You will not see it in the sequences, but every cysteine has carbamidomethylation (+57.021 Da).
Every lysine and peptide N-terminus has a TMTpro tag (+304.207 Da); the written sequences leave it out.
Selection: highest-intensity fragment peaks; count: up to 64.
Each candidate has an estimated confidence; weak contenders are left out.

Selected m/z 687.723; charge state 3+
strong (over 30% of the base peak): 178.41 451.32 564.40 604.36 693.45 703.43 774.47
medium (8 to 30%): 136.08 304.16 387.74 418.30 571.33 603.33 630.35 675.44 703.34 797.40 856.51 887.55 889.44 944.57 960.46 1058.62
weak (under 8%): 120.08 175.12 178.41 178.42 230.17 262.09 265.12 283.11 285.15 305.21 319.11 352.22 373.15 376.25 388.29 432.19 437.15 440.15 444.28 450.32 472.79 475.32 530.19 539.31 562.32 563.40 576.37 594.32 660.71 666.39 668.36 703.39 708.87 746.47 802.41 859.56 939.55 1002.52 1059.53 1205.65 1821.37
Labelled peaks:
136.08	Y immonium
262.09	internal NM[Oxidation]
285.15	internal LGN
305.21	intact tag
319.11	internal GNM[Oxidation]
418.30	b1
432.19	internal LGNM[Oxidation]
440.15	internal M[Oxidation]YE
451.32	y1
475.32	b2
564.40	y2
576.37	a3
604.36	b3
666.39	parent-64^3
675.44	y3-18
693.45	y3
703.43	b4
746.47	a5
774.47	b5
856.51	y4
859.56	a6
887.55	b6
939.55	y5-64
944.57	b7
1058.62	b8
1205.65	b9
Proposed sequence: LGEVALGNM[Oxidation]YELK
Reliability: 99%
Close rivals: -
Molecular formula: C80[13C]14H155N17[15N]4O27S | Calculated mass: 2060.1473 Da | Intensity explained: 58% | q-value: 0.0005 | Protein: Poly [ADP-ribose] polymerase 1 (PARP1, P09874) | Position in protein: 921-933 | Organism: Homo sapiens | Residues whose order the peaks leave open: none

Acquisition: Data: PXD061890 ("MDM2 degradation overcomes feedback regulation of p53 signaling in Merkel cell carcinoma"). Species: Homo sapiens. Digestion: trypsin. Fragmentation by HCD; spectra measured on Orbitrap Fusion Lumos.